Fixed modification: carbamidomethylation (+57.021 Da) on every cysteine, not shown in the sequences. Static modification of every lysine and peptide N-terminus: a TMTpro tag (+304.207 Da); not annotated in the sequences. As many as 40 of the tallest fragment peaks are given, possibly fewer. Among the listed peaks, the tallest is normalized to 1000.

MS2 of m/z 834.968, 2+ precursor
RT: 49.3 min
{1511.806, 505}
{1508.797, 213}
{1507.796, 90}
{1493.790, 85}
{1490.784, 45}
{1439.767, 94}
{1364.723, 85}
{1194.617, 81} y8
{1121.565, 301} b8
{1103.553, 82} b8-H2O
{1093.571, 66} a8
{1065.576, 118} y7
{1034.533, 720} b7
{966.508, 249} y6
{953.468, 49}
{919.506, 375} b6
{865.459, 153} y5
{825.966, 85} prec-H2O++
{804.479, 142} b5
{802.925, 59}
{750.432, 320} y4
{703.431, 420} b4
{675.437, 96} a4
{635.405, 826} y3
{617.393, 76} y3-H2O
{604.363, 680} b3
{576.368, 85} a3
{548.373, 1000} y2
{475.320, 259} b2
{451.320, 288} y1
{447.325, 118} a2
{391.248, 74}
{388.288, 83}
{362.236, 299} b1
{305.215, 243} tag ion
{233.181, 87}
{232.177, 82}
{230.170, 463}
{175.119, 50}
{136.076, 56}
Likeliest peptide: GLEVTDDSPK - confident, 99%
Mods: only the fixed ones; Matched intensity: 77%; Cleavages seen: 9 of 9; Organism: Homo sapiens

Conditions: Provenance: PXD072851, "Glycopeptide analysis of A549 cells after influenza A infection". Sample conditions: organism: Homo sapiens; influenza A virus; strain: A549; material: cells; fraction: F14. Protease: trypsin. Fragmented using HCD.